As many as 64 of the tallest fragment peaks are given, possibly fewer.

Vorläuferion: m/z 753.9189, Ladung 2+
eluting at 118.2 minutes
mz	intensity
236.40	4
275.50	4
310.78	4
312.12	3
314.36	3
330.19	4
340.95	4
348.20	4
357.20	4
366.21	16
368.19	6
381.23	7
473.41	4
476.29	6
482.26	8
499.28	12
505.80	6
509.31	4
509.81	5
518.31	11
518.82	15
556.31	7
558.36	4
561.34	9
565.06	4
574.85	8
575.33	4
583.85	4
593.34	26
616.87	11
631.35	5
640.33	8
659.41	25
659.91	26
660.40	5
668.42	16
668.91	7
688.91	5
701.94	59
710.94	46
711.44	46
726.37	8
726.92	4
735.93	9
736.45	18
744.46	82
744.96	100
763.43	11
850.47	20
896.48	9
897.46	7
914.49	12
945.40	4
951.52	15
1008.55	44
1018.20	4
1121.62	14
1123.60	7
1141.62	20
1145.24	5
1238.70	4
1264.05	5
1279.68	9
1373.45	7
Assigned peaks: {"y3-H2O": 348.20, "y3": 366.21, "b4-H2O": 368.19, "b5-NH3": 482.26, "b5": 499.28, "b6": 556.31, "y5": 593.34, "y13-H2O++": 631.35, "b7-NH3": 640.33, "b8-H2O": 726.37, "y8": 850.47, "b10-H2O": 896.48, "b10-NH3": 897.46, "b10": 914.49, "y9": 951.52, "y10": 1008.55, "y11": 1121.62, "b12-H2O": 1123.60, "b12": 1141.62, "y13": 1279.68}
Call: NLSALGTSGIQVHPI (0.99)
Modified residues: none; Chemical formula: C66H111N19O21; Calculated mass: 1505.8202 Da; Matched intensity: 29%; Cleavages seen: 7 of 14; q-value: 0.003; Residues whose order the peaks leave open: N1-L2, S3-A4, S8-I10, Q11-V12, H13-I15

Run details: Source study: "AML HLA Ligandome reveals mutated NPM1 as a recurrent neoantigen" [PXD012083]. Taxonomy: Homo sapiens. Conditions of this sample: material: peripheral blood mononuclear cells; clinical group: acute myeloid leukemia; extract: HLA-bound peptides (immunoprecipitation). The analysis was done without digesting the sample with a protease. Peptide fragmentation: CID.